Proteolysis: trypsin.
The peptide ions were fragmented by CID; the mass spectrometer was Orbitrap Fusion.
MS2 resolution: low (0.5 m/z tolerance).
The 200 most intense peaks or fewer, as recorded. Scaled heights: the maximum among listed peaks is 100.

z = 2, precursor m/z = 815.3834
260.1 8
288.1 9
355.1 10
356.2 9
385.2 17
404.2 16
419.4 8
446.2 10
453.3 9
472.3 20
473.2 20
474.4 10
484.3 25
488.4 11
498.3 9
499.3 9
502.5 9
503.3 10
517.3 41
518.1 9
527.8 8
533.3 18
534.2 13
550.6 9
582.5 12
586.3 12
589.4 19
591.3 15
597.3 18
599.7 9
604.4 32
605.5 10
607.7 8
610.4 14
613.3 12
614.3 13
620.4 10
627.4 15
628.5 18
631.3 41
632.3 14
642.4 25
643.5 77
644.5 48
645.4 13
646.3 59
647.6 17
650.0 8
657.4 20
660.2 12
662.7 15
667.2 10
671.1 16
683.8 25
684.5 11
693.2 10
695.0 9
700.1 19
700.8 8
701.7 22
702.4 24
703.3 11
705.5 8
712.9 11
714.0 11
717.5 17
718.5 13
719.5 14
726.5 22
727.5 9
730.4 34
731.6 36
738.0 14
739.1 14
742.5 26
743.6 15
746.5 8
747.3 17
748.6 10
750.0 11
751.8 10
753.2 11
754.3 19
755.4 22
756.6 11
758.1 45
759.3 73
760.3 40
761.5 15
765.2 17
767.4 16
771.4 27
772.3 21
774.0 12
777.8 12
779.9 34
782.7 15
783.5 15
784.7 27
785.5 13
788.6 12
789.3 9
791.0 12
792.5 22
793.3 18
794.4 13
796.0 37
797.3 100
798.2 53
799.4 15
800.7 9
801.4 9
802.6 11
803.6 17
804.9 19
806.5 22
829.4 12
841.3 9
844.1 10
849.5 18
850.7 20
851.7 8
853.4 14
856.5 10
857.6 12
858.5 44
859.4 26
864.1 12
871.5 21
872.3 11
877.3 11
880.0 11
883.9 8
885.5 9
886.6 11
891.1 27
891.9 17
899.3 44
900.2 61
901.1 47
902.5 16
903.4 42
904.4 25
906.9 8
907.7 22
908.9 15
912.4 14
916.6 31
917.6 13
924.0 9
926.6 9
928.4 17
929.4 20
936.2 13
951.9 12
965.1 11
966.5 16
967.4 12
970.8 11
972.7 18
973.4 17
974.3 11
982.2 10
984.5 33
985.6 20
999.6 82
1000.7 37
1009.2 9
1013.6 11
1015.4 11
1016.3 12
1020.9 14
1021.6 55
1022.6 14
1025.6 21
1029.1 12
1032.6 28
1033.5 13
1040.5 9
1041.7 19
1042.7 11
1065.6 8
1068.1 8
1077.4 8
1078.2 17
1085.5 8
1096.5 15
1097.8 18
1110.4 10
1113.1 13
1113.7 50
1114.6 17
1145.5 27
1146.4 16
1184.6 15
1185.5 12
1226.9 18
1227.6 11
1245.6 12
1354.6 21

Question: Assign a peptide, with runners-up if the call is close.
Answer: DGDGTYYVLEDNLR (prob. 99%)

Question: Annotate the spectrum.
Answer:
643.5 y10++
759.3 y6
646.3 y5
1021.6 y8
1113.7 b10
758.1 y13++
858.5 y7
517.3 y4
760.3 y6 iso1
984.5 b9
859.4 y7 iso1
806.5 precursor-H2O++
871.5 b8
985.6 b9 iso1
754.3 b7-H2O
1114.6 b10 iso1
966.5 b9-H2O
1184.6 y9
591.3 b6-H2O
1022.6 y8 iso1
967.4 b9-H2O iso1
1185.5 y9 iso1
872.3 b8 iso1
446.2 b5
288.1 b3 or y2
260.1 a3